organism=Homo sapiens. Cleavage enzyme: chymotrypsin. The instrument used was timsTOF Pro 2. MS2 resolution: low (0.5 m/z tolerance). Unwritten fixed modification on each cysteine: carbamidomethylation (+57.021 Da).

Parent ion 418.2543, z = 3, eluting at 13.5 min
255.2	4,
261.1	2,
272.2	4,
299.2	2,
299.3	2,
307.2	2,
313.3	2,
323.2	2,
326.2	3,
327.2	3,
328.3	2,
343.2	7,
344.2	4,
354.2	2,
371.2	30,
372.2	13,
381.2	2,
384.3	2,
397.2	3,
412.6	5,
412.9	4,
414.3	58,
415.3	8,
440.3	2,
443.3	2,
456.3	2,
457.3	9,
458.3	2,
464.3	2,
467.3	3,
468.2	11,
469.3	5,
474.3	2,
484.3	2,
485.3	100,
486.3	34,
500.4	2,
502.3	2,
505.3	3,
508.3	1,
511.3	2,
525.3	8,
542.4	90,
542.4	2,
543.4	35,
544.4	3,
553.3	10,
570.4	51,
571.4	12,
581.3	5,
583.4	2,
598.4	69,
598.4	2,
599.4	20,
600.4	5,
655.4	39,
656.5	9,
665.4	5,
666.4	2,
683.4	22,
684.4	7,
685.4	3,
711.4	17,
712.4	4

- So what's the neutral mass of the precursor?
  Multiplying (m/z − 1.00728) by 3 gives a neutral mass of 1251.741 Da.

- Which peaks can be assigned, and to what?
  272.2 → y2 +PR
414.3 → y4 +AA
542.4 → y5 +K
655.4 → y6 +I
371.2 → b3 +RVD
485.3 → b4 +N
598.4 → b5 +I
711.4 → b6 +I
255.2 → y2-NH3
326.2 → y3-NH3
397.2 → y4-NH3
467.3 → b4-H2O
468.2 → b4-NH3
457.3 → a4
683.4 → a6
415.3 → y4 isotope
486.3 → b4 isotope
656.5 → y6 isotope
712.4 → b6 isotope

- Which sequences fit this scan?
  #1 RVDNIIKAAPR	0.99

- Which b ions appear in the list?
  b3, b4, b5 and b6.

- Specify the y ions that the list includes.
  y2, y4, y5 and y6.

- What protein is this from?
  T-complex protein 1 subunit beta (CCT2, P78371), residues 516 to 526.